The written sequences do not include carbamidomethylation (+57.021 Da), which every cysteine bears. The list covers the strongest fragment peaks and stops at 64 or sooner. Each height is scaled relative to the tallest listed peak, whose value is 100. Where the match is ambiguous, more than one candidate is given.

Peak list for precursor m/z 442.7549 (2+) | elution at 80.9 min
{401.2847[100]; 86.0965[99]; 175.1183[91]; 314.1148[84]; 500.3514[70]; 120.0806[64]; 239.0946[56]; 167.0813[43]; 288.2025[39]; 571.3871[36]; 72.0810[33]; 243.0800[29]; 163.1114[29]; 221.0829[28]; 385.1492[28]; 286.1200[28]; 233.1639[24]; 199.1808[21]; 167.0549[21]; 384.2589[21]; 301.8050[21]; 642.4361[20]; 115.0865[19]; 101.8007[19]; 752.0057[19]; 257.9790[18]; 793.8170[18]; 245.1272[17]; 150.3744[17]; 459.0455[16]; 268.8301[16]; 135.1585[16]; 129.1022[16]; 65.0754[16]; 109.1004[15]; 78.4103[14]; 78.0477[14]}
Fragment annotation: 175.1183: y1 | 288.2025: y2 | 401.2847: y3 | 500.3514: y4 | 571.3871: y5 | 642.4361: y6 | 243.0800: b2 | 314.1148: b3 | 385.1492: b4 | 384.2589: y3-NH3 | 286.1200: a3 | 72.0810: V immonium | 86.0965: L/I immonium
Hits:
* [-17.0265]-QMAAVLLR, very strong
Formula: C39H69N11O10S; Bond coverage: 6 of 7; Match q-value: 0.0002; Residues whose order the peaks leave open: Q1-M2

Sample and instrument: The study covers Bos taurus and Mus musculus. Sample details: material: retina serial section; section number: 5. Proteins were digested with trypsin. These are HCD spectra acquired on Q Exactive HF.